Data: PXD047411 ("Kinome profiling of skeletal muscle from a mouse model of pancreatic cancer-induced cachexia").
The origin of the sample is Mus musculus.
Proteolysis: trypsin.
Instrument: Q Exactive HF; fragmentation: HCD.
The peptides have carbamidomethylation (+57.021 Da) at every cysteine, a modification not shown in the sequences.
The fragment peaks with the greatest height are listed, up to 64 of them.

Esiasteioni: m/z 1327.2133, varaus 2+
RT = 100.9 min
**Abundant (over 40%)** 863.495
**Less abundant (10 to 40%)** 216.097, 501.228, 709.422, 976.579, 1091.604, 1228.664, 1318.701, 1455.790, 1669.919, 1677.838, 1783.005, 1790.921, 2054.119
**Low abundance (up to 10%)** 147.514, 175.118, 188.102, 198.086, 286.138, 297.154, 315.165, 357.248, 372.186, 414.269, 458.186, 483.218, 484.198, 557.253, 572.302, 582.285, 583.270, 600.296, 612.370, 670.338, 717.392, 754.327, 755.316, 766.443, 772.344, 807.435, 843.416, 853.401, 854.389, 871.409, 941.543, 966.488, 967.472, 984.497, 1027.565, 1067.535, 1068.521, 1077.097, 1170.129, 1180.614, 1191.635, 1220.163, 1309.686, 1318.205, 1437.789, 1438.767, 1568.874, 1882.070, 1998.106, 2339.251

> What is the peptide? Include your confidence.
- NTVGEVGDVITIQVHDIPGPPTGPIK [confident, 99%]

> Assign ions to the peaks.
863.50: y(9); 1228.66: y(12); 1669.92: y(16); 709.42: y(7); 976.58: y(10); 1455.79: y(14); 1783.01: y(17); 501.23: b(5); 1790.92: b(17); 1091.60: y(11); 216.10: b(2); 1318.70: parent-NH3²⁺; 1677.84: b(16); 2054.12: y(20); 1438.77: y(14)-NH3; 871.41: b(9); 772.34: b(8); 766.44: y(8); 1568.87: y(15); 600.30: b(6); 297.15: b(3)-H2O; 414.27: y(4); 854.39: b(9)-NH3; 315.17: b(3); 612.37: y(6); 483.22: b(5)-H2O; 1170.13: y(23)²⁺; 286.14: internal-VGE; 1027.57: y(20)²⁺; 853.40: b(9)-H2O; 582.29: b(6)-H2O; 372.19: b(4); 198.09: b(2)-H2O; 1067.54: b(11)-H2O; 1882.07: y(18); 357.25: y(3); 1318.21: parent-H2O²⁺; 967.47: b(10)-NH3; 583.27: b(6)-NH3; 984.50: b(10); 484.20: b(5)-NH3; 941.54: y(18)²⁺; 1077.10: y(21)²⁺; 572.30: a(6); 188.10: a(2); 1180.61: b(12)-H2O; 755.32: b(8)-NH3; 843.42: a(9); 754.33: b(8)-H2O; 966.49: b(10)-H2O; 2339.25: y(23); 1437.79: y(14)-H2O; 1068.52: b(11)-NH3